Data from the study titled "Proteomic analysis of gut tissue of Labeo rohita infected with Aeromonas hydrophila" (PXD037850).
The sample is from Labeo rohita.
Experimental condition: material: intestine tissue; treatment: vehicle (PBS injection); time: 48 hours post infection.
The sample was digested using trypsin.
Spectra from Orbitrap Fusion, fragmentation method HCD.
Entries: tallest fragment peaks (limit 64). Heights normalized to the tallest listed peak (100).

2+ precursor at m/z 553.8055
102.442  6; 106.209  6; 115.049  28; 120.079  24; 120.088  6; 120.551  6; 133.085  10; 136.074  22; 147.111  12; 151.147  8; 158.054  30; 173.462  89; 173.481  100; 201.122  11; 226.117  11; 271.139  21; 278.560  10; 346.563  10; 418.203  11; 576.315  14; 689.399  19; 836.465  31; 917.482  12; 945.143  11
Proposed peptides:
1. [Carbamyl]-NIFLVAMQK, fairly high
Modifications: carbamylation on the N-terminus | Mass error: +0.9 ppm | Intensity explained: 32% | Cleavages seen: 5 of 8
Identified fragments: 836.465 -> y7; 158.054 -> b1; 120.079 -> imm. F; 271.139 -> b2; 689.399 -> y6; 576.315 -> y5; 147.111 -> y1; 418.203 -> b3